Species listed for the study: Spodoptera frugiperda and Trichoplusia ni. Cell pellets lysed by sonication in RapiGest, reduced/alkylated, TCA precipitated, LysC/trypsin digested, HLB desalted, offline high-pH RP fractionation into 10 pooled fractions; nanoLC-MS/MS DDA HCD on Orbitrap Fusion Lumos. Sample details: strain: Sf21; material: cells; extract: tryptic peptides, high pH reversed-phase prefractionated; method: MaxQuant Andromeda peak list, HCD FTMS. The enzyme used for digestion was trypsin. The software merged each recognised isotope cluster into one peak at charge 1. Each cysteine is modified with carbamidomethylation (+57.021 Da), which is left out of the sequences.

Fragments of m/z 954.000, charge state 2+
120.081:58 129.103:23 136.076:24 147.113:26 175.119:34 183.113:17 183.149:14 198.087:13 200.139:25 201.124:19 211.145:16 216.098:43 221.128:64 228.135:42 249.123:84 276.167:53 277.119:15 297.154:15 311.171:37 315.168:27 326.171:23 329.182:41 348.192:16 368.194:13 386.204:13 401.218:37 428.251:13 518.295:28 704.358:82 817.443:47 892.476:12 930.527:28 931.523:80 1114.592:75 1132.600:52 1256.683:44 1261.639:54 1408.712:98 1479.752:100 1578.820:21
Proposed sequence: LSQVAFEW(ox)LIGEIETR (very likely)
Molecular formula: C87H135N21O27; Monoisotopic mass: 1905.9836 Da; Bond coverage: 12 of 15; Taxon: Spodoptera frugiperda; Precursor neutral mass: 1905.985 Da; Residues the ladder does not order: L1-S2, G11-E12, I13-E14
Peak annotations:
120.081 58 imm(F)
129.103 23 ?
136.076 24 ?
147.113 26 ?
175.119 34 y1
183.113 17 b2-H2O
183.149 14 ?
198.087 13 int(SQ-H2O)
200.139 25 int(QV-CO)
201.124 19 b2
211.145 16 ?
216.098 43 int(SQ)
221.128 64 ?
228.135 42 int(QV)
249.123 84 int(FE-CO)
276.167 53 y2
277.119 15 int(FE)
297.154 15 int(SQV-H2O)
311.171 37 b3-H2O
315.168 27 int(SQV)
326.171 23 ?
329.182 41 b3
348.192 16 ?
368.194 13 ?
386.204 13 int(SQVA)
401.218 37 ?
428.251 13 b4
518.295 28 y4
704.358 82 y6
817.443 47 y7
892.476 12 ?
930.527 28 y8
931.523 80 ?
1114.592 75 y9-H2O
1132.600 52 y9
1256.683 44 ?
1261.639 54 y10
1408.712 98 y11
1479.752 100 y12
1578.820 21 y13